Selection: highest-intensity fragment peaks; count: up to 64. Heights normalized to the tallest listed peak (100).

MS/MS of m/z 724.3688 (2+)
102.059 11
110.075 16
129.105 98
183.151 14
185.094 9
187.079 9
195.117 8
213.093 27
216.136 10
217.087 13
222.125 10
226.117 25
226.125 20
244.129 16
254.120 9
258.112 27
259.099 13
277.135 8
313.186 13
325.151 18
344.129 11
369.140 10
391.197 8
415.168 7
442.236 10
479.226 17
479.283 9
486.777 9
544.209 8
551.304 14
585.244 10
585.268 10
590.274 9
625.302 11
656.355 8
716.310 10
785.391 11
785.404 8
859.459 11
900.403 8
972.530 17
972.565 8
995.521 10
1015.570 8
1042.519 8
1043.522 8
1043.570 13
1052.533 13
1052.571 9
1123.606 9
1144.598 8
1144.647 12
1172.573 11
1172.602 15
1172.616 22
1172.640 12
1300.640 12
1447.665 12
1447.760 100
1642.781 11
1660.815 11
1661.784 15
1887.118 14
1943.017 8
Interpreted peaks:
  995.52 y8
  1052.53 y9
  1123.61 y10
  254.12 b3
  325.15 b4
  590.27 b7
  859.46 b9
  972.53 b10
  486.78 b10^2+
  1043.57 b11
  1172.62 b12
  1300.64 b13
  258.11 y2-H2O
  259.10 y2-NH3
  226.12 a3
  1015.57 a11
  442.24 internal LAEQ
Possible sequences:
1. [Gln->pyro-Glu]-QAAAAGHRLLAEQE, very high
Modified residues: cyclisation to pyroglutamate on the N-terminus | Chemical formula: C61H98N20O21 | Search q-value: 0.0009 | Precursor neutral mass: 1446.723 Da

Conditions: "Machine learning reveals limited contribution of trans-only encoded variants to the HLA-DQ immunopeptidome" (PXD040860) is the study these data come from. Material from Homo sapiens was analysed. Sample details: run type: fraction series; strain: IHW09100; material: HLA-homozygous B lymphoblastoid cells; medium: RPMI with 15% fetal bovine serum and sodium pyruvate; extract: HLA-DQ-bound peptides (SPVL3 antibody affinity eluate); fraction: RP-HPLC fraction 19. The peptides were measured without protease digestion. Measured on TripleTOF 5600.